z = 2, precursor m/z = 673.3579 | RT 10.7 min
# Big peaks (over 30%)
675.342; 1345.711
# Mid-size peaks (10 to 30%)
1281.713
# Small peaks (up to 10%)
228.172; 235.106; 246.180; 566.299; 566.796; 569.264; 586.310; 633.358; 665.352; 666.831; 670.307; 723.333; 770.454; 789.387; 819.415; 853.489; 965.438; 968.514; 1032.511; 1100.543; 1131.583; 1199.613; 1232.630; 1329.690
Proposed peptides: {"ITVDM[Oxidation]GRPVDVK": 0.90}
Modifications: oxidation on M5
Formula: C57H100N16O19S
Intensity explained: 64%
Bond coverage: 7 of 11
Protein: Glycoside hydrolase family 2 sugar binding (Amuc_0290, B2UMS6)
Position in protein: 95-106
Precursor neutral mass: 1344.701 Da
Residues whose order the peaks leave open: D4-M5, G6-R7, P8-D10
Assigned peaks: 1345.711 (prec), 1232.630 (y11), 246.180 (y2), 1131.583 (y10), 1100.543 (b10), 566.299 (y10++), 1032.511 (y9), 1199.613 (b11), 789.387 (b7), 228.172 (y2-H2O), 968.514 (y9-CH4SO), 853.489 (y8-CH4SO), 770.454 (y7)

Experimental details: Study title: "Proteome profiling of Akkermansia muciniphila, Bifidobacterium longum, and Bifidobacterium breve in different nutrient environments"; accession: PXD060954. The sample derives from Akkermansia muciniphila ATCC BAA-835. Sample conditions: strain: ATCC BAA-835; treatment: monoculture; medium: BHI base medium; material: cell pellet; time: 24 h. Protein cleavage by trypsin. Mass spectrometer: timsTOF Pro.